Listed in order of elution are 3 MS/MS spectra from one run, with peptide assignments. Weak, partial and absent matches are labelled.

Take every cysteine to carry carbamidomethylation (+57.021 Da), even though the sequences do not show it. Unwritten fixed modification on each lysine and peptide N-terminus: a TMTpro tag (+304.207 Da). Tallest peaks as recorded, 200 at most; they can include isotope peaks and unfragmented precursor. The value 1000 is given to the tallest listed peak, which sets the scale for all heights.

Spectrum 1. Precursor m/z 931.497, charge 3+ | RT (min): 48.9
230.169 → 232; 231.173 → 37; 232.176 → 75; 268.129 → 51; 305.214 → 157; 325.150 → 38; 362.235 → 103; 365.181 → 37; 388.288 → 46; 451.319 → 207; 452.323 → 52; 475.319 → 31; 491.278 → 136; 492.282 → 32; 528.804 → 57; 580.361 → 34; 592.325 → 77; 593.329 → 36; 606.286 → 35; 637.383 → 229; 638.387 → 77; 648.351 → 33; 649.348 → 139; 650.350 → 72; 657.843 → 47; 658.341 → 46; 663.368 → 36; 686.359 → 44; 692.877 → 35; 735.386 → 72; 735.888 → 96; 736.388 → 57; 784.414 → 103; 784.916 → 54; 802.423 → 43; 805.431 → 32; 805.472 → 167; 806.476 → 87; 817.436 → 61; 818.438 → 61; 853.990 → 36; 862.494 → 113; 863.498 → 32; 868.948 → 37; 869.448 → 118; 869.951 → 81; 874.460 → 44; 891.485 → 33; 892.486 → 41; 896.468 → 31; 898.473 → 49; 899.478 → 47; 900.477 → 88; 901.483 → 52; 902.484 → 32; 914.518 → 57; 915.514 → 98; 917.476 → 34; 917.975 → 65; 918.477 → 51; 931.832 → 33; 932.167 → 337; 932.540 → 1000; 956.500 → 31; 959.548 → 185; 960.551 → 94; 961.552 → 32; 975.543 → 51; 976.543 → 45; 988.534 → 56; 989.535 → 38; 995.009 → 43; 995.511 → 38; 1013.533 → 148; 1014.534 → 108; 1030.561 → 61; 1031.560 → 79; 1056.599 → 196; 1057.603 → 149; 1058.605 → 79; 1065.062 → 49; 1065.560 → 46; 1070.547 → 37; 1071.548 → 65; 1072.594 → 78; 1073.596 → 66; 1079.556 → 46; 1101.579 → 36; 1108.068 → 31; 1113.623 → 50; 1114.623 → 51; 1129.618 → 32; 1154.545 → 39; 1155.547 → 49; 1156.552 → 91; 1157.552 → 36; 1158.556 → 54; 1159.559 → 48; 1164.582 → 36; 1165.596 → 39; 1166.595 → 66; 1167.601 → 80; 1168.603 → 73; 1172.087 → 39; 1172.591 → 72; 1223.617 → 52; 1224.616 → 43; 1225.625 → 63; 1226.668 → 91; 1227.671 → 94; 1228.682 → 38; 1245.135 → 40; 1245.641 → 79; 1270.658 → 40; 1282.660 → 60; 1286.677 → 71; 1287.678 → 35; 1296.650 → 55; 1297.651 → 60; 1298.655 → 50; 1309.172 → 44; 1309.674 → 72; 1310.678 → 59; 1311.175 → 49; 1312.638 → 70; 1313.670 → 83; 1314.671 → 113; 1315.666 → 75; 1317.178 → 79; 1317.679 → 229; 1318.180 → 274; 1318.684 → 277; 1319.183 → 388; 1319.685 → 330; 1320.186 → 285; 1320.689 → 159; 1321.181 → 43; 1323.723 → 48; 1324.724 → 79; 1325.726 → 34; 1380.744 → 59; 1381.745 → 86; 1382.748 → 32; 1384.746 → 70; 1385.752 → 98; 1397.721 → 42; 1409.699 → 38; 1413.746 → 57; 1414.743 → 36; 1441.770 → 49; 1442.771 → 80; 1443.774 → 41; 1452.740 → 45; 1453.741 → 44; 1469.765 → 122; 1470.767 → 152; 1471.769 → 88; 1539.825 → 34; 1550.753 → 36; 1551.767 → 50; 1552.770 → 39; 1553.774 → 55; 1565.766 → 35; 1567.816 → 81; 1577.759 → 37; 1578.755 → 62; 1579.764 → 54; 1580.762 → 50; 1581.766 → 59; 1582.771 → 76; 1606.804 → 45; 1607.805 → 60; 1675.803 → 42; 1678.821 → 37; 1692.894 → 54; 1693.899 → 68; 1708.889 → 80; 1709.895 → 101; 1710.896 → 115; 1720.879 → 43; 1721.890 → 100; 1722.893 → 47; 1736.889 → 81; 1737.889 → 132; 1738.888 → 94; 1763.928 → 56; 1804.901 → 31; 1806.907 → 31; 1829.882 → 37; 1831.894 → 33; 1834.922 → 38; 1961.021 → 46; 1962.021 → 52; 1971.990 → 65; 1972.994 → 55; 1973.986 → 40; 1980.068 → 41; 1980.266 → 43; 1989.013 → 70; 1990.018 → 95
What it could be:
#1 GETGPAGRPGEVGPP(+15.99)GPPGPAGEK (probable, 90%)
Elemental formula: C109[13C]14H196N30[15N]4O39
Fragment ions: y(3) at 637.38, y(1) at 451.32, y(8) at 1056.60, y(7) at 959.55, y(5) at 805.47, intact tag at 305.21, b(13) isotope at 1470.77, y(8) isotope at 1057.60, b(8)-NH3 at 1013.53, b(4) at 649.35, b(2) at 491.28, b(16) isotope at 1737.89, b(13) at 1469.77, a(16) 2nd isotope at 1710.90, y(6) at 862.49, b(11) isotope at 1314.67, b(8)-NH3 isotope at 1014.53, b(1) at 362.24, a(16) isotope at 1709.90, b(13)²⁺ isotope at 735.89, y(7) isotope at 960.55, y(10) isotope at 1227.67, b(16) 2nd isotope at 1738.89, y(10) at 1226.67, b(13) 2nd isotope at 1471.77, y(5) isotope at 806.48, y(12) isotope at 1381.75, b(11) at 1313.67, b(16) at 1736.89, a(16) at 1708.89, a(13) isotope at 1442.77, b(10)-NH3 at 1167.60, y(8) 2nd isotope at 1058.61, y(3) isotope at 638.39, b(3) at 592.33, b(11) 2nd isotope at 1315.67, b(10)-NH3 isotope at 1168.60, b(13)²⁺ at 735.39, b(4) isotope at 650.35, b(17)²⁺ isotope at 917.98, b(6) at 817.44, b(6) isotope at 818.44, b(8) at 1030.56, b(11)-NH3 isotope at 1297.65, y(12) at 1380.74, b(13)²⁺ 2nd isotope at 736.39, y(8)²⁺ at 528.80, y(18)²⁺ at 988.53, b(11)-NH3 at 1296.65, y(1) isotope at 452.32, internal GPP(+15.99) at 268.13, b(17)²⁺ 2nd isotope at 918.48, y(9) isotope at 1114.62, b(11)-NH3 2nd isotope at 1298.66, y(9) at 1113.62, a(13) at 1441.77, y(11) at 1323.72, b(13)-NH3 at 1452.74, b(7) at 874.46, b(13)-NH3 isotope at 1453.74, a(13) 2nd isotope at 1443.77, y(10) 2nd isotope at 1228.68, internal GPP(+15.99)G at 325.15, b(16)²⁺ at 868.95, internal PP(+15.99)GP at 365.18, b(3) isotope at 593.33, b(17)²⁺ at 917.48, y(2) at 580.36, b(2) isotope at 492.28, y(6) isotope at 863.50, y(7) 2nd isotope at 961.55, y(12) 2nd isotope at 1382.75

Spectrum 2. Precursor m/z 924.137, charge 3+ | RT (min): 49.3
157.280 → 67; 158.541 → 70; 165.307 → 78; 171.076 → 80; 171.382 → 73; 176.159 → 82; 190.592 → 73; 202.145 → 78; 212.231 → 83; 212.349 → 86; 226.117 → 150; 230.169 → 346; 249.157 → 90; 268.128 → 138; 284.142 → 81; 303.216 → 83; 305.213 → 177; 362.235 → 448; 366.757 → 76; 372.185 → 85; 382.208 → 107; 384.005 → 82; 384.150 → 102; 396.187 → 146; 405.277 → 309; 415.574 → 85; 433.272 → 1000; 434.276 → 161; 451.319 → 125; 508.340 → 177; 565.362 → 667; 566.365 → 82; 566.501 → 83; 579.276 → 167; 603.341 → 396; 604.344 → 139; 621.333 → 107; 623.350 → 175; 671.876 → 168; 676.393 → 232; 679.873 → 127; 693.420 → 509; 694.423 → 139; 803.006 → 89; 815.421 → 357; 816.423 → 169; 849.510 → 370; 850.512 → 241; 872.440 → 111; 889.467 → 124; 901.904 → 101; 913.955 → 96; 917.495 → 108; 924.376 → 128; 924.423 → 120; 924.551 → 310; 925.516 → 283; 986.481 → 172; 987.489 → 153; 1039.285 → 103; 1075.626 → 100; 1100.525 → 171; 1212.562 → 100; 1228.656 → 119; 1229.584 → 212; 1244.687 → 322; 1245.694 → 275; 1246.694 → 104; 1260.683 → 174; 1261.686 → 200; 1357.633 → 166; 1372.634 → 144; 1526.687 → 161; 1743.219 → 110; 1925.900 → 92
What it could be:
#1 GAP(+15.99)GPDGNNGAQGPP(+15.99)GP(+15.99)QGVQGGK (outside chance, 35%)
#2 GAP(+15.99)GPDGNNGAQGP(+15.99)P(+15.99)GPQGVQGGK (outside chance, 35%)
The peaks do not settle the modification site.
Fragment ions, taking the likeliest candidate: b(2) at 433.27, y(3) at 565.36, y(4) at 693.42, b(1) at 362.24, b(4) at 603.34, y(6) at 849.51, b(6) at 815.42, a(2) at 405.28, y(6) isotope at 850.51, y(4)-NH3 at 676.39, y(10) isotope at 1261.69, intact tag at 305.21, y(2) at 508.34, y(10) at 1260.68, b(8) at 986.48, b(9) at 1100.53, b(6) isotope at 816.42, b(2) isotope at 434.28, b(8) isotope at 987.49, internal QGPP(+15.99) at 396.19, b(4) isotope at 604.34, y(4) isotope at 694.42, internal P(+15.99)GP at 268.13, y(1) at 451.32, b(7) at 872.44, internal PDGN at 384.15, y(3) isotope at 566.37, internal P(+15.99)G at 171.08

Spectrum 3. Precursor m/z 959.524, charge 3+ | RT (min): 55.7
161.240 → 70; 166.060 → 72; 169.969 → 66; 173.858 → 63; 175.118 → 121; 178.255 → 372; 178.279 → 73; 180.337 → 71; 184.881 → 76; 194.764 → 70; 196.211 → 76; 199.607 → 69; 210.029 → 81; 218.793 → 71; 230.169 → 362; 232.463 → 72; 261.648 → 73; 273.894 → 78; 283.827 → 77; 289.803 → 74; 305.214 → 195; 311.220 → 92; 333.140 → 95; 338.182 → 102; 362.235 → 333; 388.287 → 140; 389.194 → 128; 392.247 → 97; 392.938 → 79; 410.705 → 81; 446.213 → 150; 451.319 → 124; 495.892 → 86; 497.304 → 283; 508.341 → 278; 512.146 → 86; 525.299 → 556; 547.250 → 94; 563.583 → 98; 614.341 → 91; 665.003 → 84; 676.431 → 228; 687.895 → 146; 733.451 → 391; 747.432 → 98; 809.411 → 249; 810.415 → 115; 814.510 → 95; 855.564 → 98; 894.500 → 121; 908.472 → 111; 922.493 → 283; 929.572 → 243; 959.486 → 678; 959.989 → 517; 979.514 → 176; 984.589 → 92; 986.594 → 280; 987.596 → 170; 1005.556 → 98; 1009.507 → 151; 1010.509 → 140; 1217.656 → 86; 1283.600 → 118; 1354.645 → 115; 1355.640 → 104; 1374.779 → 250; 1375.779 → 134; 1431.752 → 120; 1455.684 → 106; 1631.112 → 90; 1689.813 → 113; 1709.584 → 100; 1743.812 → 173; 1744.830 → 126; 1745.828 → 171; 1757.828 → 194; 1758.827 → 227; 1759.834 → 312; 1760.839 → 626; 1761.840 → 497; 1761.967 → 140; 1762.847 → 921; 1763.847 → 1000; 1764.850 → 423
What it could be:
#1 GYP(+15.99)GNIGPVGAAGAPGPHGPVGPAGK (favoured, 70%)
Fragment ions: b(2) at 525.30, y(5) at 733.45, b(1) at 362.24, b(6) at 922.49, a(2) at 497.30, y(8) at 986.59, y(2) at 508.34, y(12) at 1374.78, b(5) at 809.41, y(7) at 929.57, y(4) at 676.43, intact tag at 305.21, b(7) at 979.51, y(8) isotope at 987.60, internal PGPHG at 446.21, y(12)²⁺ at 687.90, y(12) isotope at 1375.78, internal PGPH at 389.19, y(1) at 451.32, a(6) at 894.50, b(13) at 1431.75, b(5) isotope at 810.42

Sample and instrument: This one is from Homo sapiens. The study asks whether the natural product sanglifehrin A, which targets the collagen chaperone cyclophilin B, reduces collagen secretion by activated myofibroblasts. The secreted proteins of TGF-beta1-stimulated IMR-90 lung fibroblasts, with and without sanglifehrin A, were profiled by TMT-labelled quantitative proteomics. Each run holds a fraction of one multiplexed pool. The sample: strain: IMR-90; material: lung fibroblast culture supernatant (secretome); method: TMT multiplexed, Orbitrap Fusion Lumos; extract: tryptic peptides. Enzymatic digestion was performed using trypsin.